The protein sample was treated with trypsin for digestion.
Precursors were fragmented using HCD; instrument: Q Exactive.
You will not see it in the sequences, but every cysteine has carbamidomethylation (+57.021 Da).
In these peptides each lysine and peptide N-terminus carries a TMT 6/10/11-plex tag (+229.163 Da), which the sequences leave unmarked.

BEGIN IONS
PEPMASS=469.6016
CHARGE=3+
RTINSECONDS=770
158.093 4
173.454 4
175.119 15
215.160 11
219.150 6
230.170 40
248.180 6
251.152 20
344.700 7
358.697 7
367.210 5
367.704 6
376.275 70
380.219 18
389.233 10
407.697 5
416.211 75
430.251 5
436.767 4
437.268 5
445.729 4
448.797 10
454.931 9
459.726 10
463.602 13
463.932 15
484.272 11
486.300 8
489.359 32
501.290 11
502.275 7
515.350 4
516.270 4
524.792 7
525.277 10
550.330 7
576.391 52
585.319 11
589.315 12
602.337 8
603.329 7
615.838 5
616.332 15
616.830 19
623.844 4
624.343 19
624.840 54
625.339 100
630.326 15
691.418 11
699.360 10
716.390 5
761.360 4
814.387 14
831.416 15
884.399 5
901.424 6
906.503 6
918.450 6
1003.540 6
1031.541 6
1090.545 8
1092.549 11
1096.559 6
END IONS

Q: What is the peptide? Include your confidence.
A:
1. RDTNDSLK (confidence 0.90)

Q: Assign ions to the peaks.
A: tag ion 230.17 | b2^2 251.15 | b4^2 358.70 | y1 376.28 | b5-NH3^2 407.70 | b5^2 416.21 | b6^2 459.73 | prec-H2O^3 463.60 | prec-NH3^3 463.93 | b2-NH3 484.27 | y2 489.36 | b7^2 516.27 | y3 576.39 | b3-NH3 585.32 | y4 691.42 | b4-NH3 699.36 | b4 716.39 | b5-NH3 814.39 | b5 831.42 | b6-NH3 901.42 | y6 906.50 | b6 918.45

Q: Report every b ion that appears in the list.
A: b2, b4, b5, b6 and b7.

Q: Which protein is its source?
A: Magnesium-chelatase subunit ChlH, chloroplastic (CHLH, Q9FNB0), residues 310 to 317; it is shared, with other genes numbering 1.